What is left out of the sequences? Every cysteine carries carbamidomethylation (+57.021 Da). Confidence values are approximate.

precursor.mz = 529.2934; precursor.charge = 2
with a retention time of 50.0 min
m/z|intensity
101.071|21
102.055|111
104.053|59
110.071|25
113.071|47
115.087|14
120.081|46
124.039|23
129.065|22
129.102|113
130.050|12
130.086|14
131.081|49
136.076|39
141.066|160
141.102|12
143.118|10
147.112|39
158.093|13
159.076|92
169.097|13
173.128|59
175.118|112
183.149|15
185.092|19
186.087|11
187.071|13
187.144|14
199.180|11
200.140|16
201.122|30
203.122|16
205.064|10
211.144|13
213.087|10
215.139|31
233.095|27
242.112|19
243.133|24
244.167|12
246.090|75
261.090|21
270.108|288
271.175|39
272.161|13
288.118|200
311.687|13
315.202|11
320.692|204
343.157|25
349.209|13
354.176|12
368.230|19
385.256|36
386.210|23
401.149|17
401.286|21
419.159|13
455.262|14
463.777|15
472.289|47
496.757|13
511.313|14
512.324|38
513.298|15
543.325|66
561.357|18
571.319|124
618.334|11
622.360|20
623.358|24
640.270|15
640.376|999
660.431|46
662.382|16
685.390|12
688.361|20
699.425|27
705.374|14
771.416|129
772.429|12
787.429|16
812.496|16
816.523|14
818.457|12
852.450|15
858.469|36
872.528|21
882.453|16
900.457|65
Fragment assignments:
mz,ion
104.053,imm(M)
158.093,y1-NH3
175.118,y1
246.090,b2
271.175,y2-NH3
368.230,y3-NH3
385.256,y3
455.262,y4-NH3
463.777,y8++
472.289,y4
699.425,y6
812.496,y7
Suggested sequence: MNIINSPIR [favoured, 75%]; or MNIKPLADR [outside chance, 15%]
More than one sequence is compatible with the scan.

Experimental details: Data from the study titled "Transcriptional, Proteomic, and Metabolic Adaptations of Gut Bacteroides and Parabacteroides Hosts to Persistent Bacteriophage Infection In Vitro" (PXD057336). The proteins underwent trypsin digestion. Acquired on Orbitrap Exploris 480 with HCD.